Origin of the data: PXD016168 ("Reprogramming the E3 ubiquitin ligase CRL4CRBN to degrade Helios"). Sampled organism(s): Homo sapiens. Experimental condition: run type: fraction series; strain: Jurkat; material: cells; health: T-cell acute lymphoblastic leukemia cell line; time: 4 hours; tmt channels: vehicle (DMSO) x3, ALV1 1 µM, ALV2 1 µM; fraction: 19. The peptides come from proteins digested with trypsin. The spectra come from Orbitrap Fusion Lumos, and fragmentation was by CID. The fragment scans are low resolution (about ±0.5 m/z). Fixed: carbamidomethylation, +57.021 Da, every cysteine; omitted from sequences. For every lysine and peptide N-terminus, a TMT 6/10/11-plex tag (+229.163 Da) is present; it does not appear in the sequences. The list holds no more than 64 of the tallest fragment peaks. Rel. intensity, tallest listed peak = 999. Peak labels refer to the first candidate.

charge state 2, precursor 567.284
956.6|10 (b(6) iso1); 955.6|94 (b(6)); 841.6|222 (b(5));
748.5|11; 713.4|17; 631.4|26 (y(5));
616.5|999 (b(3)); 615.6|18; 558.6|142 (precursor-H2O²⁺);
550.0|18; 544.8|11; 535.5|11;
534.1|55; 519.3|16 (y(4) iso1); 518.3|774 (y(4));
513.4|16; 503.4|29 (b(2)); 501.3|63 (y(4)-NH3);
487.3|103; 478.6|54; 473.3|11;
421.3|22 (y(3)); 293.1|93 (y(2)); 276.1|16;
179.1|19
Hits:
1. SWLPQNC, confident
PTMs: only the fixed ones
Monoisotopic mass: 1132.5538 Da
Protein: Bifunctional phosphoribosylaminoimidazole carboxylase/phosphoribosylaminoimidazole succinocarboxamide synthetase (PAICS, P22234)
Residues: 179-185
Precursor neutral mass: 1132.553 Da
Peptide ends: one end was not made by the enzyme
Order not shown by the fragments: S1-W2